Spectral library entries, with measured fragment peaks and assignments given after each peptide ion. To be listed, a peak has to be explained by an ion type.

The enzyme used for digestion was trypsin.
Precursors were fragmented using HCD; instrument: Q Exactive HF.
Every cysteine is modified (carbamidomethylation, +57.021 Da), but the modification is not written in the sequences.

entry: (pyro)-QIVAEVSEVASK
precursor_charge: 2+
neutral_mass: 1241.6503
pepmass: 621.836
masses: [129.103, 143.118, 147.113, 159.076, 171.113, 173.093, 197.130, 201.088, 234.145, 296.197, 298.140, 300.157, 305.184, 316.153, 324.194, 387.189, 395.231, 404.253, 415.217, 524.271, 533.296, 602.312, 719.396, 830.435, 848.439, 919.477, 1018.538]
heights: [23, 13, 17, 4, 21, 10, 11, 54, 24, 16, 6, 31, 22, 10, 71, 5, 46, 17, 6, 23, 14, 5, 100, 11, 63, 65, 5]
ion: ["y1-H2O", "internal VA-CO", "y1", "internal AS", "internal VA", "internal AE-CO", "a2", "internal AE", "y2", "a3", "internal EVS-H2O", "internal VAE", "y3", "internal EVS", "b3", "internal AEVS", "b4", "y4", "internal VSEV", "b5", "y5", "y6-H2O", "y7", "y8-H2O", "y8", "y9", "y10"]
P(correct): 0.99

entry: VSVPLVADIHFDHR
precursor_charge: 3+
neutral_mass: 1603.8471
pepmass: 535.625
masses: [159.113, 169.098, 175.120, 183.150, 187.108, 197.130, 201.124, 211.145, 229.119, 268.168, 286.142, 294.167, 310.213, 312.179, 356.169, 381.251, 412.714, 427.212, 440.569, 496.281, 505.747, 555.280, 574.273, 611.823, 660.348, 711.333, 824.416, 939.444, 1010.490, 1109.552]
heights: [16, 14, 23, 42, 25, 4, 17, 48, 13, 15, 4, 4, 14, 100, 10, 5, 15, 6, 22, 20, 14, 26, 18, 18, 51, 24, 20, 20, 36, 23]
ion: ["a2", "b2-H2O", "y1", "internal PL-CO", "b2", "internal VP", "internal DI-CO", "internal PL", "internal DI", "b3-H2O", "internal VAD", "y2-H2O", "internal VPL", "y2", "y5^2", "internal PLVA", "y6^2", "y3", "y11^3", "internal PLVAD", "y8^2", "y9^2", "y4", "y10^2", "y11^2", "y5", "y6", "y7", "y8", "y9"]
P(correct): 0.99